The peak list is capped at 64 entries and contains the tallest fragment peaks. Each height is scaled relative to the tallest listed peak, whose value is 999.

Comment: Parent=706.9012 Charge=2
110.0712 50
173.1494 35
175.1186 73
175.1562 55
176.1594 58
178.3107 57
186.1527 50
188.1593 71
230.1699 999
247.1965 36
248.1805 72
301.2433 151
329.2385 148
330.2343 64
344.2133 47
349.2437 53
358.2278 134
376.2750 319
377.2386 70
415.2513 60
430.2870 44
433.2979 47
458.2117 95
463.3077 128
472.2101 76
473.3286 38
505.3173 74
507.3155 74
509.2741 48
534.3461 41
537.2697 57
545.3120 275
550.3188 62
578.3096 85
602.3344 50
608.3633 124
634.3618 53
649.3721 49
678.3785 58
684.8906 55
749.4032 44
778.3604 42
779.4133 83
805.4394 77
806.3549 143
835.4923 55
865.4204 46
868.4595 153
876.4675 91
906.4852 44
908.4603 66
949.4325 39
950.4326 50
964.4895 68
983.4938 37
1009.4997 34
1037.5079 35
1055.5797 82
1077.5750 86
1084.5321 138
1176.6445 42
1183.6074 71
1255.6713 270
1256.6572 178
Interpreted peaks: tag ion 230.1699; a1 330.2343; b1 358.2278; y1 376.2750; b2 415.2513; y2 507.3155; a3 550.3188; b3 578.3096; y3 608.3633; b5 805.4394; y5 835.4923; b6 906.4852; y7 1055.5797
ID: [TMT6plex]-QGYQVTMK[TMT6plex] (near certain)
Formula: C57[13C]8H107N13[15N]2O17S | Calculated monoisotopic mass: 1411.7899 Da | Precursor error: -1.5 ppm | Intensity explained: 36% | Bond coverage: 6 of 7 | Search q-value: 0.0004 | Protein match: Ornithine transcarbamylase, mitochondrial (Otc, P11725) | Protein positions: 282-289 | Observed mass: 1411.788 Da | Specificity: one end was not made by the enzyme

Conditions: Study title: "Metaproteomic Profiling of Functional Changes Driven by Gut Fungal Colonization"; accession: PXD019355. The biological source of the sample is Mus musculus. Conditions of this sample: material: jejunal tissue. Digestion protease: trypsin. Recorded with HCD fragmentation (instrument: Orbitrap Fusion Lumos).